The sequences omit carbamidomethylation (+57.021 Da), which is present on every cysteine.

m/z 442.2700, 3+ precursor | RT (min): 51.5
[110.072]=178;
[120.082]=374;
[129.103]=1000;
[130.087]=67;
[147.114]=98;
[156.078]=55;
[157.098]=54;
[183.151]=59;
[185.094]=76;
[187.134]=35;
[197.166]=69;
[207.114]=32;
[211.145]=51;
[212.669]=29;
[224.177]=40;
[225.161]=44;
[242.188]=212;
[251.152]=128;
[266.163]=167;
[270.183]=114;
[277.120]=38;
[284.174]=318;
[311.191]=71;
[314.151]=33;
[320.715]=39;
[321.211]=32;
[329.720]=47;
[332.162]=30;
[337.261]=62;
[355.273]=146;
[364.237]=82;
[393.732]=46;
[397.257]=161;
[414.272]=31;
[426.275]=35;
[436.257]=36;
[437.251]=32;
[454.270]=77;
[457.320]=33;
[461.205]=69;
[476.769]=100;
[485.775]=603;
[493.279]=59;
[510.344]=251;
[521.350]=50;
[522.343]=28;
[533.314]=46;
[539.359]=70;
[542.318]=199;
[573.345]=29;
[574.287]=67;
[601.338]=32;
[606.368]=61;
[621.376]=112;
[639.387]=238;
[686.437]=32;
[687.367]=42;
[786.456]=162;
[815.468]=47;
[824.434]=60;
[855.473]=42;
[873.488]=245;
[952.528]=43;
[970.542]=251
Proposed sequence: LKLPSFELLHK [90%]
Formula: C64H105N15O15 | Theoretical neutral mass: 1323.7915 Da | Bond coverage: 10 of 10 | Protein match: DNA damage-binding protein 1 (DDB1, Q16531) | Residues: 569-579 | Protein's organism: Homo sapiens | Observed mass: 1323.788 Da | Order taken from the database: none
Peaks accounted for: 110.072 immonium H; 120.082 immonium F; 129.103 y1-H2O; 130.087 y1-NH3; 147.114 y1; 157.098 internal PS-CO; 183.151 internal LP-CO; 185.094 internal PS; 211.145 internal LP; 224.177 b2-H2O; 225.161 b2-NH3; 242.188 b2; 251.152 internal LH; 266.163 y2-H2O; 270.183 b5(2+); 277.120 internal FE; 284.174 y2; 311.191 y5-H2O(2+); 314.151 internal PSF-H2O; 332.162 internal PSF; 337.261 b3-H2O; 355.273 b3; 364.237 internal LLH; 393.732 y6(2+); 397.257 y3; 426.275 internal KLPS; 437.251 y7(2+); 461.205 internal PSFE; 476.769 y8-H2O(2+); 485.775 y8(2+); 493.279 internal ELLH; 510.344 y4; 521.350 b5-H2O; 533.314 y9-H2O(2+); 539.359 b5; 542.318 y9(2+); 574.287 internal PSFEL; 606.368 y10(2+); 621.376 y5-H2O; 639.387 y5; 786.456 y6; 815.468 b7; 855.473 y7-H2O; 873.488 y7; 952.528 y8-H2O; 970.542 y8

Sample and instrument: Species of origin: Homo sapiens. Ion dissociation was performed by HCD.